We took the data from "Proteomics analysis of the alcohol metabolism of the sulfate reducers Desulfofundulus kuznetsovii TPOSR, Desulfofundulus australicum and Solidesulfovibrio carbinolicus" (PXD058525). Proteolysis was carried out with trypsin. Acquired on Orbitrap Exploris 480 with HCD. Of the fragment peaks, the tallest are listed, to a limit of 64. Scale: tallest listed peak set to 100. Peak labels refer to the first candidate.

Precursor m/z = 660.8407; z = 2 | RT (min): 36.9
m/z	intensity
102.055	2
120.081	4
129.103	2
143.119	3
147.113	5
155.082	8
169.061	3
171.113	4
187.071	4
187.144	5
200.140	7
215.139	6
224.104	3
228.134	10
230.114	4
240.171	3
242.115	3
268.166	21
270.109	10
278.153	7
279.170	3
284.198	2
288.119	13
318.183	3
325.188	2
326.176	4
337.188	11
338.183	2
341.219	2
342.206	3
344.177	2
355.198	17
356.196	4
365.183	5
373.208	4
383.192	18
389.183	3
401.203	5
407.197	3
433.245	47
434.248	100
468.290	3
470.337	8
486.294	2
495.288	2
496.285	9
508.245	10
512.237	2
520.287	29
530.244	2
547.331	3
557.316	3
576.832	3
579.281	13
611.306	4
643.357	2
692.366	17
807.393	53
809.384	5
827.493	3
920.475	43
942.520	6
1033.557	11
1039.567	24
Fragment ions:
y1 +K: 147.113
y2 +M: 278.153
y3 +E: 407.197
y4 +T: 508.245
y5 +A: 579.281
y6 +L: 692.366
y7 +D: 807.393
y8 +L: 920.475
y9 +L: 1033.557
b2 +EG: 187.071
b3 +T: 288.119
b4 +L: 401.203
y1-H2O: 129.103
y3-H2O: 389.183
b2-H2O: 169.061
b3-H2O: 270.109
b4-H2O: 383.192
b6-H2O: 611.306
a1: 102.055
a4: 373.208
Interpretation: EGTLLDLATEMK
Conf.: 0.99
Precursor error: +2.0 ppm
Bond coverage: 10 of 11
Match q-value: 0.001
Neutral mass: 1319.667 Da